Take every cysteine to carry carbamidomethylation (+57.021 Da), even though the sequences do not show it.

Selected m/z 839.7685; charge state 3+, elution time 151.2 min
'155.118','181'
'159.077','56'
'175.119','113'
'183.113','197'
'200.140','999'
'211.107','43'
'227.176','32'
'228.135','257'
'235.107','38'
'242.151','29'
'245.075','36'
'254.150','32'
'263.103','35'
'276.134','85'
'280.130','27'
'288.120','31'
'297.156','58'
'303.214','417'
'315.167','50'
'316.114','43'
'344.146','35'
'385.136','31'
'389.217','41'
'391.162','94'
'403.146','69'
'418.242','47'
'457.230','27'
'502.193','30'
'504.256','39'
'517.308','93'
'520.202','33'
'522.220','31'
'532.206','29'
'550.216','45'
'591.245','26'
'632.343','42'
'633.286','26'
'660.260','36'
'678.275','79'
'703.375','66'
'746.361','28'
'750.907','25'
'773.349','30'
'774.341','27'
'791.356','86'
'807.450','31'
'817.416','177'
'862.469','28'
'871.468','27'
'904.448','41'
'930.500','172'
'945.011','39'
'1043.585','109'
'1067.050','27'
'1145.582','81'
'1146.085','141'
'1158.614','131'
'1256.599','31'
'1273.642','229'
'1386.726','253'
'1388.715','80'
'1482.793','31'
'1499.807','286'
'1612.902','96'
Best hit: NISAEDFQILLDDILNADVDKR [high]
PTMs: none
Formula: C109H177N29O39
Calculated mass: 2516.2758 Da
Bond coverage: 16 of 21
Protein: AAA+ ATPase domain-containing protein (THAPSDRAFT_270323, B8C163)
Residues: 387-408
Order not shown by the fragments: N1-I2, A4-Q8
Matched peaks:
- 175.119: y1
- 303.214: y2
- 418.242: y3
- 517.308: y4
- 632.343: y5
- 703.375: y6
- 817.416: y7
- 930.500: y8
- 1043.585: y9
- 1158.614: y10
- 1273.642: y11
- 1386.726: y12
- 1499.807: y13
- 1612.902: y14
- 1145.582: y20++
- 228.135: b2
- 315.167: b3
- 1482.793: y13-NH3
- 862.469: y15-NH3++
- 211.107: b2-NH3
- 297.156: b3-H2O
- 200.140: a2
- 159.077: int(SA)
- 227.176: int(IL)
- 235.107: int(DF-CO)
- 242.151: int(QI)
- 245.075: int(ED)
- 263.103: int(DF)
- 276.134: int(FQ)
- 288.120: int(SAE)
- 316.114: int(AED)
- 344.146: int(LDD)
- 389.217: int(FQI)
- 391.162: int(DFQ)
- 403.146: int(SAED)
- 457.230: int(LLDD)
- 520.202: int(EDFQ)
- 1146.085: y20++ 13C

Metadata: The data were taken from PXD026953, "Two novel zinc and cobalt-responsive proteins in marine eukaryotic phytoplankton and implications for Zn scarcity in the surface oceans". Conditions of this sample: organism: Thalassiosira pseudonana; strain: CCMP1335; material: whole cells; treatment: cobalt added (no zinc); time: log phase; medium: EDTA-buffered trace metal seawater medium. Digestion enzyme: trypsin. Mass spectrometer: Q Exactive.